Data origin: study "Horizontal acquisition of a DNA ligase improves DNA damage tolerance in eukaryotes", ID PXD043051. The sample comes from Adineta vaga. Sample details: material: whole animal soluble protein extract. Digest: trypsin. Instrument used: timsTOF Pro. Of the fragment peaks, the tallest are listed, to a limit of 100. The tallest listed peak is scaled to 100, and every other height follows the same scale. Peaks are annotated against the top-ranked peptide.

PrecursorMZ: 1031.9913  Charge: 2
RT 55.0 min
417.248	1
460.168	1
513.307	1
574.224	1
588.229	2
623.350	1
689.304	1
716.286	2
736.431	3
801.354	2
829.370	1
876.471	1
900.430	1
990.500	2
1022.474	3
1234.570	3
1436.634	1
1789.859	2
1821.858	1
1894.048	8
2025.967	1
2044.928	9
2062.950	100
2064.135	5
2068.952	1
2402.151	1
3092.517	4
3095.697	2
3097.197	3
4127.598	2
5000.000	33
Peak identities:
precursor: 2062.950
y14: 1789.859
b7: 801.354
b5: 574.224
b8: 900.430
Top hit: SADYHNLVQC[Carbamidomethyl]ETLEDLR (fairly high, 90%)
Modifications: carbamidomethylation on C10; Chemical formula: C86H135N25O32S; Calculated monoisotopic mass: 2061.9426 Da; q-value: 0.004